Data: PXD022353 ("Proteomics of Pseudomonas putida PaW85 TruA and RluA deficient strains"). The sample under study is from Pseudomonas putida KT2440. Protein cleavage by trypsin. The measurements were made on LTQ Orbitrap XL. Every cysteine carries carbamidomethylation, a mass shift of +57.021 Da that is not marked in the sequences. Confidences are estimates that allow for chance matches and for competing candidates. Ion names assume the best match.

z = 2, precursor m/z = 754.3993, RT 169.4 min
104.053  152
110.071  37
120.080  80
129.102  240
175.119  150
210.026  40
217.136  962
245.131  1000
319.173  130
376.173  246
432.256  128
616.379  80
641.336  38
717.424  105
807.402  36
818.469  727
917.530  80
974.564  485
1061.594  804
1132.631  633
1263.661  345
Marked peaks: y1 (175.119), y3 (319.173), y4 (432.256), y6 (616.379), y7 (717.424), y8 (818.469), y9 (917.530), y10 (974.564), y11 (1061.594), y12 (1132.631), y13 (1263.661), b2 (245.131), b3 (376.173), a2 (217.136), Imm-M (104.053)
Putative peptide: MLMASGVTTAIISGR
Confidence: 99%
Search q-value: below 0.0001 | Source protein: 3-deoxy-D-manno-octulosonate 8-phosphate phosphatase KdsC (kdsC, Q88P96) | Residues: 50-64 | Protein's organism: Pseudomonas putida | Measured neutral mass: 1506.784 Da